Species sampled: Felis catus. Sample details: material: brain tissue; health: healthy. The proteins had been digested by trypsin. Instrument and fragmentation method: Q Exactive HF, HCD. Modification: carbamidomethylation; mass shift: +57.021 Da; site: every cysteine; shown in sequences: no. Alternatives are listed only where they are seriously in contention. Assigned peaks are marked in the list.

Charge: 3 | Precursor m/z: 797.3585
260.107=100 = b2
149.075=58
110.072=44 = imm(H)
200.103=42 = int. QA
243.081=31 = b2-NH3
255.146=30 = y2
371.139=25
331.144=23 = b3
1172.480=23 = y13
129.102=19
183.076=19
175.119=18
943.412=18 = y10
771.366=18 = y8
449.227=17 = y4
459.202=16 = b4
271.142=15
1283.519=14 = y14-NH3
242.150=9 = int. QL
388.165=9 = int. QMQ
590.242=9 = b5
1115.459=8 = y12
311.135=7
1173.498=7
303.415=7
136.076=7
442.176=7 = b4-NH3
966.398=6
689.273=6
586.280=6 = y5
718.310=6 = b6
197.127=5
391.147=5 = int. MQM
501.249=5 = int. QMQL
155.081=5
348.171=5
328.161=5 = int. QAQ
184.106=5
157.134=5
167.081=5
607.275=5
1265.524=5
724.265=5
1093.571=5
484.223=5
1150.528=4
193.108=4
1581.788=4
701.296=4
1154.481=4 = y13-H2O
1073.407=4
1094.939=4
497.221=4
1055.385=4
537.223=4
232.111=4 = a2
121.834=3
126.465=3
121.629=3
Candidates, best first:
- MQAQMQMQLQGGDGDGGAHGHHV (prob. 0.99)
Modifications: none; Calculated monoisotopic mass: 2389.0110 Da; Precursor error: +17.8 ppm; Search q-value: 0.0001; Taxon: Felis catus; Precursor neutral mass: 2389.054 Da